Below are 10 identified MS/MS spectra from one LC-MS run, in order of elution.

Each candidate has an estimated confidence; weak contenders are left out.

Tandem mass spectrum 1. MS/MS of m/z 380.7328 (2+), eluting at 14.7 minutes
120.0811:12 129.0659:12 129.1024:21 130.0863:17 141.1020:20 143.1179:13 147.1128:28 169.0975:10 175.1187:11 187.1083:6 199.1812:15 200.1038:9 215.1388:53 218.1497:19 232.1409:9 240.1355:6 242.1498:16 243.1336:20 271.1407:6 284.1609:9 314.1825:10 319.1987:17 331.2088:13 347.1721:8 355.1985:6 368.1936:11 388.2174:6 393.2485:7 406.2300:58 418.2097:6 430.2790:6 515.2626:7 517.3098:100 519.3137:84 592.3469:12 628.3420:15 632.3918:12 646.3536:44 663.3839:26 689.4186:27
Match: AGIISTAK [very high, 99%]
Elemental formula: C33H61N9O11
Calculated monoisotopic mass: 759.4491 Da
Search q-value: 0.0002
From protein: Elongation factor 2 (BJF96_g2398, A0A2J8CTE7)
Protein positions: 43-50
Order not shown by the fragments: none
Identified fragments: 129.0659 [b2] | 129.1024 [y1-H2O] | 130.0863 [y1-NH3] | 147.1128 [y1] | 218.1497 [y2] | 242.1498 [b3] | 319.1987 [y3] | 388.2174 [y4-H2O] | 406.2300 [y4] | 519.3137 [y5] | 632.3918 [y6] | 689.4186 [y7]

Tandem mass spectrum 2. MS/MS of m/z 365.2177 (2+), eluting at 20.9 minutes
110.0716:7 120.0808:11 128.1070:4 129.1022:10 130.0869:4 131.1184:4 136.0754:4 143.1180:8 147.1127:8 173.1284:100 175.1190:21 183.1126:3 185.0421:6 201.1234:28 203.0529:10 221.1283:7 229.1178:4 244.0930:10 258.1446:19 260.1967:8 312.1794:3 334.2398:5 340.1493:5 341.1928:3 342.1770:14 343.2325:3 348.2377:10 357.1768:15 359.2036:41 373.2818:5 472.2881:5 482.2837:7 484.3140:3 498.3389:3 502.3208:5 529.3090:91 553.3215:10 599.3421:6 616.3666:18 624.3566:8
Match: SLGLSPR [high, 95%]
Elemental formula: C31H56N10O10
Calculated monoisotopic mass: 728.4181 Da
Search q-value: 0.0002
Order not shown by the fragments: S1-L2, S5-P6
Identified fragments: 173.1284 [a2] | 175.1190 [y1] | 183.1126 [b2-H2O] | 201.1234 [b2] | 258.1446 [b3] | 341.1928 [y3-H2O] | 342.1770 [y3-NH3] | 359.2036 [y3] | 472.2881 [y4] | 529.3090 [y5]

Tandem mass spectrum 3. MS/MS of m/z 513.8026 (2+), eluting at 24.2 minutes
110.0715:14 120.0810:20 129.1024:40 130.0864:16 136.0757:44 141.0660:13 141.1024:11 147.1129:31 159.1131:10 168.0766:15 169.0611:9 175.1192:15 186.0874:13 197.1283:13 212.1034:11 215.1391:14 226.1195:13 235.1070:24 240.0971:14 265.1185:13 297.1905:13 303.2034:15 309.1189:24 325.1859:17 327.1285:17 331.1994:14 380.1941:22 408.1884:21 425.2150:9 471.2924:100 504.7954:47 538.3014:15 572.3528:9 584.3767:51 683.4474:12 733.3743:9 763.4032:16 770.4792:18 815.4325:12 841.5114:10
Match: QGASVLPAGVK [very high, 99%]
Elemental formula: C45H79N13O14
Calculated monoisotopic mass: 1025.5869 Da
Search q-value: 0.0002
Order not shown by the fragments: Q1-G2, P7-A8, G9-V10
Identified fragments: 129.1024 [y1-H2O] | 130.0864 [y1-NH3] | 147.1129 [y1] | 168.0766 [b2-H2O] | 169.0611 [b2-NH3] | 186.0874 [b2] | 226.1195 [internal PAG] | 240.0971 [b3-NH3] | 303.2034 [y3] | 325.1859 [internal PAGV] | 327.1285 [b4-NH3] | 425.2150 [b5-H2O] | 471.2924 [y5] | 504.7954 [prec-H2O++] | 538.3014 [b6-H2O] | 584.3767 [y6] | 683.4474 [y7] | 763.4032 [b9-H2O] | 770.4792 [y8] | 841.5114 [y9]

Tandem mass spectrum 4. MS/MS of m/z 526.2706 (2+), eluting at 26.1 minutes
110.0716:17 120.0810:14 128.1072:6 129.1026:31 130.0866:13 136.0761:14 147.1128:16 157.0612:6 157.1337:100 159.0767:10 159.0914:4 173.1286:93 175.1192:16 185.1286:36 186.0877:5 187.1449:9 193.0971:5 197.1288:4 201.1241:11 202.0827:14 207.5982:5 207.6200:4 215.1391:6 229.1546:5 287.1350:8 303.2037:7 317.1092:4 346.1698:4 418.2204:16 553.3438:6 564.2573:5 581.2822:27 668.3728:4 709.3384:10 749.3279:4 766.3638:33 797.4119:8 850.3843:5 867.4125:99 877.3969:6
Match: AITGQYGWR [very high, 99%]
Elemental formula: C48H70N14O13
Calculated monoisotopic mass: 1050.5247 Da
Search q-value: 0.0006
Order not shown by the fragments: A1-I2, G7-W8
Identified fragments: 136.0761 [immonium Y] | 157.1337 [a2] | 159.0767 [internal TG] | 159.0914 [immonium W] | 175.1192 [y1] | 185.1286 [b2] | 186.0877 [internal GQ] | 187.1449 [internal IT-CO] | 197.1288 [internal IT-H2O] | 215.1391 [internal IT] | 287.1350 [internal TGQ] | 418.2204 [y3] | 564.2573 [y4-NH3] | 581.2822 [y4] | 709.3384 [y5] | 766.3638 [y6] | 850.3843 [y7-NH3] | 867.4125 [y7]

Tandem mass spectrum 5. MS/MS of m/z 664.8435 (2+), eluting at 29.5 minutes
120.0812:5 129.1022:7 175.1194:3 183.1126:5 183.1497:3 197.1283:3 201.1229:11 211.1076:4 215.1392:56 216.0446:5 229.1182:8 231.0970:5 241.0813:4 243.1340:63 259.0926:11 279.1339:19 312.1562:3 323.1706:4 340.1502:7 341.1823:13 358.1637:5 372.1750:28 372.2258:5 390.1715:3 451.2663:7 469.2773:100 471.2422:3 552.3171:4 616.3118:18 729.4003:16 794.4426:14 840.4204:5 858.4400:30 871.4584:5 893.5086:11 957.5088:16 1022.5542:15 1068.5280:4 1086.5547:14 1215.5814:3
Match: IEEVELM[Oxidation]PPQK [very high, 99%]
Elemental formula: C58H97N13O20S
Calculated monoisotopic mass: 1327.6694 Da
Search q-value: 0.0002
Order not shown by the fragments: P9-K11
Identified fragments: 129.1022 [y1-H2O] | 201.1229 [internal EV-CO] | 211.1076 [internal EV-H2O] | 215.1392 [a2] | 229.1182 [internal EV] | 231.0970 [internal EE-CO] | 241.0813 [internal EE-H2O] | 243.1340 [b2] | 259.0926 [internal EE] | 323.1706 [internal PPQ] | 340.1502 [internal EEV-H2O] | 358.1637 [internal EEV] | 372.1750 [b3] | 372.2258 [y3] | 390.1715 [internal ELM[Oxidation]] | 451.2663 [y4-H2O] | 469.2773 [y4] | 471.2422 [b4] | 552.3171 [y5-CH4SO] | 616.3118 [y5] | 729.4003 [y6] | 794.4426 [y7-CH4SO] | 840.4204 [y7-H2O] | 858.4400 [y7] | 893.5086 [y8-CH4SO] | 957.5088 [y8] | 1022.5542 [y9-CH4SO] | 1068.5280 [y9-H2O] | 1086.5547 [y9] | 1215.5814 [y10]

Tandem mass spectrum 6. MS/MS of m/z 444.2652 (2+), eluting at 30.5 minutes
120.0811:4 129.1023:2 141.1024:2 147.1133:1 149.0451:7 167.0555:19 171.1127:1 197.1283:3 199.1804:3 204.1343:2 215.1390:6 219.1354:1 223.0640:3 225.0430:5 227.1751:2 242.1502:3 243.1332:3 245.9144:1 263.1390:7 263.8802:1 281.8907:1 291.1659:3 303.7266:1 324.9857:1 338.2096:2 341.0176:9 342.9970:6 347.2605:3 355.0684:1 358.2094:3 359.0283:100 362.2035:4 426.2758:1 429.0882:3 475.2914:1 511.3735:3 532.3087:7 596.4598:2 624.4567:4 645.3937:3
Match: ELLGIASGK [high, 90%]
Elemental formula: C39H70N10O13
Calculated monoisotopic mass: 886.5124 Da
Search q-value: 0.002
Order not shown by the fragments: E1-L2
Identified fragments: 129.1023 [y1-H2O] | 147.1133 [y1] | 204.1343 [y2] | 215.1390 [a2] | 243.1332 [b2] | 291.1659 [y3] | 338.2096 [b3-H2O] | 362.2035 [y4] | 475.2914 [y5] | 532.3087 [y6] | 645.3937 [y7]

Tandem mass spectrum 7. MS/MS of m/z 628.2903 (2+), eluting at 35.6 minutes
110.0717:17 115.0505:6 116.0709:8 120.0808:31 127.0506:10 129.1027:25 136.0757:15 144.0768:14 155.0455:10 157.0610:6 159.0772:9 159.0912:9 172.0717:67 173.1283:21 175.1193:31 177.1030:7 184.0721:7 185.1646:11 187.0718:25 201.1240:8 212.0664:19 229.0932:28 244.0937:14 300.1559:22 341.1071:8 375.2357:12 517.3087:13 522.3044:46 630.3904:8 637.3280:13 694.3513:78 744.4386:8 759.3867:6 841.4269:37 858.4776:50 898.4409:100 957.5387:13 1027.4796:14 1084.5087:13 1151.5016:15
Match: NGGEGFGDFTVR [very high, 99%]
Elemental formula: C54H78N16O19
Calculated monoisotopic mass: 1254.5629 Da
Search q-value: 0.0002
Order not shown by the fragments: N1-G2, T10-V11
Identified fragments: 115.0505 [internal GG] | 120.0808 [immonium F] | 144.0768 [a2] | 155.0455 [b2-NH3] | 172.0717 [b2] | 173.1283 [internal TV-CO] | 175.1193 [y1] | 201.1240 [internal TV] | 212.0664 [b3-NH3] | 229.0932 [b3] | 244.0937 [internal GGE] | 341.1071 [b4-NH3] | 375.2357 [y3] | 522.3044 [y4] | 637.3280 [y5] | 694.3513 [y6] | 841.4269 [y7] | 898.4409 [y8] | 1027.4796 [y9] | 1084.5087 [y10]
Likely interfering peptide: ADLVNNLGTIAR/2 at m/z 628.85, with 187.0718 [b2] | 300.1559 [b3] | 517.3087 [y5] | 630.3904 [y6] | 744.4386 [y7] | 858.4776 [y8]

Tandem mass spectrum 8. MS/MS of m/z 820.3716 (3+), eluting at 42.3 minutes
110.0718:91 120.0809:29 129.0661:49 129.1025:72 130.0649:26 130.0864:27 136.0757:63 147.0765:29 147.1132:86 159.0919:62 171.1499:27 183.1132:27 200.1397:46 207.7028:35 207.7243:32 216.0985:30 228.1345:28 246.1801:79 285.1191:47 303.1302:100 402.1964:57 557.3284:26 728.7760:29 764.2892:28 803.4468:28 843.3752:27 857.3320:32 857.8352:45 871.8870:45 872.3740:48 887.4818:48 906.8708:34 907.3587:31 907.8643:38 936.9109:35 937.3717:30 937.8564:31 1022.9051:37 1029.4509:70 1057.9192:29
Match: SSQVWEGHDMDHYADDVAAVVK [high, 90%]
Elemental formula: C106H155N29O37S
Calculated monoisotopic mass: 2458.0859 Da
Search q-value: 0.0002
Order not shown by the fragments: S1-Q3, W5-E6, H8-Y13, A14-D16, V17-A19
Identified fragments: 110.0718 [immonium H] | 129.1025 [y1-H2O] | 130.0864 [y1-NH3] | 136.0757 [immonium Y] | 147.0765 [a2] | 147.1132 [y1] | 159.0919 [immonium W] | 200.1397 [internal QV-CO] | 216.0985 [internal SQ] | 228.1345 [internal QV] | 246.1801 [y2] | 285.1191 [b3-H2O] | 303.1302 [b3] | 402.1964 [b4] | 843.3752 [y15++] | 871.8870 [y16++] | 887.4818 [y9] | 937.3717 [b16++] | 1029.4509 [y18++] | 1057.9192 [b19++]

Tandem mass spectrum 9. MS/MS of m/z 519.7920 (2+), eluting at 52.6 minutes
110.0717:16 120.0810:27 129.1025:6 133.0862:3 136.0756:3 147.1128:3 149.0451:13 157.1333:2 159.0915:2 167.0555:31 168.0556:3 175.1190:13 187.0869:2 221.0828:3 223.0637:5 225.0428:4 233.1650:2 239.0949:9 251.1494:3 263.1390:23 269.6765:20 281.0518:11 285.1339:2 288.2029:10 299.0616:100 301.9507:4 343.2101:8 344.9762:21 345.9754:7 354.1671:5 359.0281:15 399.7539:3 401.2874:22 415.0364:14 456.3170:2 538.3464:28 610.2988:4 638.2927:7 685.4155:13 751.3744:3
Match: [Gln->pyro-Glu]-QELFHLIR [very high, 99%]
Elemental formula: C49H75N13O12
Calculated monoisotopic mass: 1037.5658 Da
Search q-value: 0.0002
Order not shown by the fragments: Q1-E2
Identified fragments: 110.0717 [immonium H] | 120.0810 [immonium F] | 175.1190 [y1] | 269.6765 [y4++] | 288.2029 [y2] | 343.2101 [y5++] | 354.1671 [b3] | 399.7539 [y6++] | 401.2874 [y3] | 538.3464 [y4] | 610.2988 [a5] | 638.2927 [b5] | 685.4155 [y5] | 751.3744 [b6]

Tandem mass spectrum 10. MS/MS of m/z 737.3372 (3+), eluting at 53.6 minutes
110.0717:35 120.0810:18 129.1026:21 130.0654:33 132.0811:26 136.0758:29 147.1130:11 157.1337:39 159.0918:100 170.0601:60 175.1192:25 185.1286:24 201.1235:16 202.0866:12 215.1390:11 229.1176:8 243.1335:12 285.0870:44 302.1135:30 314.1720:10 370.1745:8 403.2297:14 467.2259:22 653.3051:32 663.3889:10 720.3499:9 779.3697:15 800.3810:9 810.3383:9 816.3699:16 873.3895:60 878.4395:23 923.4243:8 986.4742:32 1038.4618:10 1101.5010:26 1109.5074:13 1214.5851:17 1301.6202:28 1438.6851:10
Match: WDINDQHSLDIGYWYER [very high, 99%]
Elemental formula: C101H136N26O31
Calculated monoisotopic mass: 2208.9865 Da
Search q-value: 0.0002
Order not shown by the fragments: W1-D2, I3-Q6, Y15-E16
Identified fragments: 110.0717 [immonium H] | 136.0758 [immonium Y] | 159.0918 [immonium W] | 175.1192 [y1] | 201.1235 [internal SL] | 229.1176 [internal DI] | 302.1135 [b2] | 467.2259 [y3] | 653.3051 [y4] | 816.3699 [y5] | 873.3895 [y6] | 986.4742 [y7] | 1101.5010 [y8] | 1109.5074 [b9] | 1214.5851 [y9] | 1301.6202 [y10] | 1438.6851 [y11]

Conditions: Proteolysis: trypsin. Data were collected with HCD fragmentation on Q Exactive.